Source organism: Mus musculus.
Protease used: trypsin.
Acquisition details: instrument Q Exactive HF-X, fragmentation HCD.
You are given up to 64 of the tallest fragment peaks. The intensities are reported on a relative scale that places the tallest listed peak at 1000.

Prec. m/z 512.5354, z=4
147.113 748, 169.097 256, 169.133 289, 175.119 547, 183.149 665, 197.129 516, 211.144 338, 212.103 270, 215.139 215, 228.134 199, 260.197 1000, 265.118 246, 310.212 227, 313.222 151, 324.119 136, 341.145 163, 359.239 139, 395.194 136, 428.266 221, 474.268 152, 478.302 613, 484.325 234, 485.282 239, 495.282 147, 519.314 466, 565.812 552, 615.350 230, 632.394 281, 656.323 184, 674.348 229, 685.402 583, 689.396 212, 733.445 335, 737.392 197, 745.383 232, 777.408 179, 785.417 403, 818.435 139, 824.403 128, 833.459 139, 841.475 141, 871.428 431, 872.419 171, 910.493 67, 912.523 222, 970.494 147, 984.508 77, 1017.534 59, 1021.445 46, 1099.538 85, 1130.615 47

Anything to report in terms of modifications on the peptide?
No, none to report.

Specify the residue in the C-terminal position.
K, that is, lysine.

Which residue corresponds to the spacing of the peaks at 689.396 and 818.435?
The distance between the peaks is 129.039, which fits the residue mass of glutamate (E), 129.043.

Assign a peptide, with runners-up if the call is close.
VPIPAPNEVLNDRKEDIK (secure, 98%)

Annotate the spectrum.
147.113 = y1, 260.197 = y2, 1017.534 = y8, 1130.615 = y9, 565.812 = y9²⁺, 615.350 = y10²⁺, 785.417 = y13²⁺, 197.129 = b2, 310.212 = b3, 478.302 = b5, 689.396 = b7, 818.435 = b8, 169.133 = a2, 341.145 = internal PNE

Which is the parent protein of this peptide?
pre-mRNA 3' end processing protein WDR33 (Wdr33, Q8K4P0), residues 513 to 530.

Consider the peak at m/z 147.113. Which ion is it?
The peak at m/z 147.113 belongs to y1, i.e. the last residue (K), charge 1+.